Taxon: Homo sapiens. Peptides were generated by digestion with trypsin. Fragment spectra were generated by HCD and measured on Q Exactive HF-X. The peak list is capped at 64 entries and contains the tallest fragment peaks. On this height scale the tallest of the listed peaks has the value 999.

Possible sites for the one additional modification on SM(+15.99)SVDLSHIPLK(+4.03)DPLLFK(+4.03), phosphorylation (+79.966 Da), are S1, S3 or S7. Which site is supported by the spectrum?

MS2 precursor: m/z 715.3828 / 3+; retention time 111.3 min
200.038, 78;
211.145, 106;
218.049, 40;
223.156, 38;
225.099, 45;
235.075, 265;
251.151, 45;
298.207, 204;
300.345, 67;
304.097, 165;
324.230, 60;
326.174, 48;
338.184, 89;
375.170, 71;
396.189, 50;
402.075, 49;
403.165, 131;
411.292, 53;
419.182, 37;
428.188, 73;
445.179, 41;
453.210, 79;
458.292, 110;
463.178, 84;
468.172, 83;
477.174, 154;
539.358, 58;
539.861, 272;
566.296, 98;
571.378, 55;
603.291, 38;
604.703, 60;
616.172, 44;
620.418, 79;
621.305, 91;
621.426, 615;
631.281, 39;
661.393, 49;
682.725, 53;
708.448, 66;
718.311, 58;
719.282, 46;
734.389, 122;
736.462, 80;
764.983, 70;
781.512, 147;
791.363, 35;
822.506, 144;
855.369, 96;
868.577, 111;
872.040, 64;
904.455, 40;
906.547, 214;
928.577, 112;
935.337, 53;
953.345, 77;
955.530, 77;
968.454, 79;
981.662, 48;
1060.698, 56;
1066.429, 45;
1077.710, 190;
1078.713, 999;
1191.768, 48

For b2 at 235.075 and y16^2+ at 955.530, S3 gives a match and placement on S1 gives none. Ion evidence (y12^2+ at 708.448, y13^2+ at 764.983 and y14^2+ at 822.506) fits S3, not S7. The site is S3, that is, SM(+15.99)S(+79.97)VDLSHIPLK(+4.03)DPLLFK(+4.03).

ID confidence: near certain
Peak assignments: 211.145 is IP internal, 223.156 is HI-CO internal, 225.099 is SH internal, 235.075 is b2, 251.151 is HI internal, 298.207 is y2, 304.097 is b3-H3PO4, 324.230 is IPL internal, 326.174 is DPL internal, 338.184 is LSH internal, 402.075 is b3, 403.165 is b4-H3PO4, 411.292 is y3, 428.188 is b8-H3PO4^2+, 453.210 is DLSH internal, 458.292 is PLK(+4.03)D internal, 468.172 is b8-H2O^2+, 477.174 is b8^2+, 539.861 is y9^2+, 616.172 is b5, 621.426 is y5, 631.281 is b6-H3PO4, 682.725 is parent-H3PO4^3+, 708.448 is y12^2+, 718.311 is b7-H3PO4, 736.462 is y6, 764.983 is y13^2+, 822.506 is y14^2+, 855.369 is b8-H3PO4, 868.577 is y7, 872.040 is y15^2+, 906.547 is y16-H3PO4^2+, 935.337 is b8-H2O, 953.345 is b8, 955.530 is y16^2+, 968.454 is b9-H3PO4, 981.662 is y8, 1060.698 is y9-H2O, 1066.429 is b9, 1078.713 is y9